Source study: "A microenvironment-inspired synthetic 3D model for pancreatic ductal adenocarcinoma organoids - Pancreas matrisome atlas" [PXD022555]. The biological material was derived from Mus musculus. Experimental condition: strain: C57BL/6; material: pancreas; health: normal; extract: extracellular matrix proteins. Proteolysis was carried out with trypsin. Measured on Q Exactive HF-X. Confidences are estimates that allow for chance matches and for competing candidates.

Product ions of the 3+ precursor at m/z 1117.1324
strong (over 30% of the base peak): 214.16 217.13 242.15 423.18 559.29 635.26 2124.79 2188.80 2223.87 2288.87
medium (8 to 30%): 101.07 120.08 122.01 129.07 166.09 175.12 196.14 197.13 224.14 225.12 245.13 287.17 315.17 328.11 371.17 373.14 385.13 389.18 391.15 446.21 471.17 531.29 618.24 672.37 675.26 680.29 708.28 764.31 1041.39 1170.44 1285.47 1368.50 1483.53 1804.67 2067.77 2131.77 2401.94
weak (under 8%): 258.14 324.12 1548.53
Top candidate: QIC(+45.99)PFGSGIIVGPDDSAVDM(+15.99)DEC(+45.99)KEPDVC(+45.99)R
Assignment confidence: 90%
PTMs: methylthio (MMTS) blocking on C3, oxidation on M20, methylthio (MMTS) blocking on C23 and methylthio (MMTS) blocking on C29
Theoretical neutral mass: 3348.3609 Da
Precursor error: +4.3 ppm
Cleavages seen: 13 of 29
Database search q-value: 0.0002
From protein: Fibrillin-1 (Fbn1, Q61554)
Residues: 2111-2140
Organism: Mus musculus
Measured neutral mass: 3348.375 Da
Order taken from the database: Q1-I2, P4-F5, G6-V11, P13-D15, S16-M20, C23-K24, E25-D27
Peak assignments:
101.07: a1+
120.08: imm F
175.12: y1+
214.16: a2+
217.13: int PF-CO
224.14: b2-H2O+
225.12: b2-NH3+
242.15: b2+
245.13: int PF
258.14: int KE
315.17: int GSGI
324.12: y2+
328.11: int PDD
373.14: b3-H2O+
385.13: int GPDD
389.18: int PFGS
391.15: b3+
423.18: y3+
446.21: int PFGSG
471.17: b4-NH3+
559.29: int PFGSGI
618.24: b5-NH3+
635.26: b5+
675.26: b6-NH3+
764.31: y6+
1041.39: y8+
1170.44: y9+
1285.47: y10+
1368.50: y11-CH4SO+
1483.53: y12-CH4SO+
1804.67: y15+
2067.77: y18-CH4SO+
2124.79: y19-CH4SO+
2131.77: y18+
2188.80: y19+
2223.87: y20-CH4SO+